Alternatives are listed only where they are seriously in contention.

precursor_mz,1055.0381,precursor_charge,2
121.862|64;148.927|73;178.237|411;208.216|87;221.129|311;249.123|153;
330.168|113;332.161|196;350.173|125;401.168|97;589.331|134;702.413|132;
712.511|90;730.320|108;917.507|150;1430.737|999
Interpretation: TFTIDTPTSDISQINLNTK - strong, 90%
Modified residues: none
Monoisotopic mass: 2108.0637 Da
Matched intensity: 74%
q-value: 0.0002
Precursor neutral mass: 2108.062 Da
Ions assigned:
y5: 589.331
y6 +I: 702.413
y8 +SQ: 917.507
y13: 1430.737
b2 +TF: 249.123
b3 +T: 350.173
b3-H2O: 332.161
a2: 221.129
internal TID: 330.168
internal PTSD: 401.168

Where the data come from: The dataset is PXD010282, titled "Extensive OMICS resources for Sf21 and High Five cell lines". The study covers Spodoptera frugiperda and Trichoplusia ni. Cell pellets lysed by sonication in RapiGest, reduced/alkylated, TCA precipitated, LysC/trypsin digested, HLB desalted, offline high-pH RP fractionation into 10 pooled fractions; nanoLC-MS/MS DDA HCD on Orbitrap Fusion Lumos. Recorded for this sample: strain: High Five; material: cells; extract: tryptic peptides, high pH reversed-phase prefractionated; method: MaxQuant Andromeda peak list, HCD FTMS. For digestion, trypsin was used. The software merged each recognised isotope cluster into one peak at charge 1.